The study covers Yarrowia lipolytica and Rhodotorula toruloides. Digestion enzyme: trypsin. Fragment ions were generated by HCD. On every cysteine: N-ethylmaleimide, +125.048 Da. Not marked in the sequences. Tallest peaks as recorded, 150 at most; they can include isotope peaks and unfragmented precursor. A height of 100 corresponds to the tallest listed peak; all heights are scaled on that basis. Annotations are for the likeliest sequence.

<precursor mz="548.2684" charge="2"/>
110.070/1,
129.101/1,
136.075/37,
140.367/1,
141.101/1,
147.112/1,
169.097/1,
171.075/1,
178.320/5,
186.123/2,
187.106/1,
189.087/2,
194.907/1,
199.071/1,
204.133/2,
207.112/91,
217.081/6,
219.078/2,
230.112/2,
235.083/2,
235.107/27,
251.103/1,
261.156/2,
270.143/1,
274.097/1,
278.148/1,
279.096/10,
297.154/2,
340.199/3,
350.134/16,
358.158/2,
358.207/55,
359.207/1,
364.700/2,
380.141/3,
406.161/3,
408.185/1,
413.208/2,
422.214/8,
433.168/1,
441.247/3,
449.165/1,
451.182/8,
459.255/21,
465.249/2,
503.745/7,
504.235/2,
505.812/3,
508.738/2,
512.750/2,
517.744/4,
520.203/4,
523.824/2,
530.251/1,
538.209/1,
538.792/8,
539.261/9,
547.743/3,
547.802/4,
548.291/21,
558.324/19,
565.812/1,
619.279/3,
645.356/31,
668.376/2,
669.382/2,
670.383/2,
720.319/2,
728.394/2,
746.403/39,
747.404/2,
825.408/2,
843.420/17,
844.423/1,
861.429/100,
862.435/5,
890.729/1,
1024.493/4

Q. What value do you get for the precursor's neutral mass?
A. 1094.522 Da = 2 × (m/z − 1.00728).

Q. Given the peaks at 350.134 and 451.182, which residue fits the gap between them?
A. A difference of 101.048 is observed; it matches threonine (T), residue mass 101.048.

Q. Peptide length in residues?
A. The peptide is 11 residues long.

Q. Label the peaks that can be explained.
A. 147.112: y1 +K, 204.133: y2 +G, 261.156: y3 +G, 358.207: y4 +P, 459.255: y5 +T, 558.324: y6 +V, 645.356: y7 +S, 746.403: y8 +T, 861.429: y9 +D, 1024.493: y10 +Y, 512.750: y10^2, 235.107: b2 +AY, 350.134: b3 +D, 451.182: b4 +T, 538.209: b5 +S, 129.101: y1-H2O, 186.123: y2-H2O, 187.106: y2-NH3, 340.199: y4-H2O, 441.247: y5-H2O, 728.394: y8-H2O, 364.700: y8-H2O^2, 843.420: y9-H2O, 422.214: y9-H2O^2, 503.745: y10-H2O^2, 504.235: y10-NH3^2, 433.168: b4-H2O, 520.203: b5-H2O, 720.319: b7-H2O, 207.112: a2, 539.261: p-H2O^2, 171.075: internal-TS-H2O, 189.087: internal-TS, 199.071: internal-DT-H2O, 217.081: internal-DT, 251.103: internal-YD-CO, 279.096: internal-YD, 380.141: internal-YDT, 136.075: Y immonium, 359.207: y4+i, 747.404: y8+i, 844.423: y9-H2O+i, 862.435: y9+i

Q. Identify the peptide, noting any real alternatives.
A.
  AYDTSVTPGGK - 0.99